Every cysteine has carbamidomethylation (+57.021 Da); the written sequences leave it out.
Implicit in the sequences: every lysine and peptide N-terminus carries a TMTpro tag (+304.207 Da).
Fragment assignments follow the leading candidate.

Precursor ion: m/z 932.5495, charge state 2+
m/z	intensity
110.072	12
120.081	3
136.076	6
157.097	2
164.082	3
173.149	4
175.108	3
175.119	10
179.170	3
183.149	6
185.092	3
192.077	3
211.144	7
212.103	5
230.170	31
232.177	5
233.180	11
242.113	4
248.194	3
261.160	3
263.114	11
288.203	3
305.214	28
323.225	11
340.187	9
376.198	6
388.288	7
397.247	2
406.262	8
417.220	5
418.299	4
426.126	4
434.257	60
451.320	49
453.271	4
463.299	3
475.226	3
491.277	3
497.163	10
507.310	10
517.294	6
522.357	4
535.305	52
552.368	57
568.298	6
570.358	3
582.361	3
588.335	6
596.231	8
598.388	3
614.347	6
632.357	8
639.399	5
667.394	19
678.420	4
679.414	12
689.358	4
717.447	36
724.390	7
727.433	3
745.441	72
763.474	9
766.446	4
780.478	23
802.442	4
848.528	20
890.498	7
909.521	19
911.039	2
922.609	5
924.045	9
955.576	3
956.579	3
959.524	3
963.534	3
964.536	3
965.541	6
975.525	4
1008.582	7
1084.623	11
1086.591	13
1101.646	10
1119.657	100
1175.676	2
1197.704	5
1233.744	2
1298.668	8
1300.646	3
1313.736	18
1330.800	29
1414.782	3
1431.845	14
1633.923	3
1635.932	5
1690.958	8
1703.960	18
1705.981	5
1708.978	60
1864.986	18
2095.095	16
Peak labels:
451.320 → y1
552.368 → y2
667.394 → y3
780.478 → y4
909.521 → y5
1119.657 → y7
434.257 → b1
535.305 → b2
632.357 → b3
745.441 → b4
955.576 → b6
1084.623 → b7
1197.704 → b8
1101.646 → y7-18
517.294 → b2-18
614.347 → b3-18
727.433 → b4-18
406.262 → a1
507.310 → a2
717.447 → a4
924.045 → precursor-17(2+)
183.149 → int PI-28
211.144 → int PI
340.187 → int PLE
453.271 → int IPLE
568.298 → int PLELD
305.214 → cleaved tag
956.579 → b6 isotope
Match: ETPIPLELDTK
Conf.: firm
PTMs: only the fixed ones
Mass error: -0.3 ppm
Intensity explained: 53%
Backbone bonds with an ion: 9 of 10
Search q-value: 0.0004
Source protein: Cytochrome P450 3A (LOC103050666, A0A9F3QUN8)
Position in protein: 455-465
Taxon: Python bivittatus

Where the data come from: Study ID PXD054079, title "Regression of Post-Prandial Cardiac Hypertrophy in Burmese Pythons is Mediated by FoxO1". The material is from Python bivittatus. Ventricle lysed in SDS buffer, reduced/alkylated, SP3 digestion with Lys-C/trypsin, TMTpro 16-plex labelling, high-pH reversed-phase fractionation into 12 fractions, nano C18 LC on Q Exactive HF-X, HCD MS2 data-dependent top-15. Conditions of this sample: material: heart ventricle tissue; mixed: pooled feeding timepoints (TMT multiplex). Peptides were generated by digestion with trypsin. Acquired on Q Exactive HF-X. Fragment m/z values are singly charged equivalents where a charge could be assigned, and as recorded otherwise.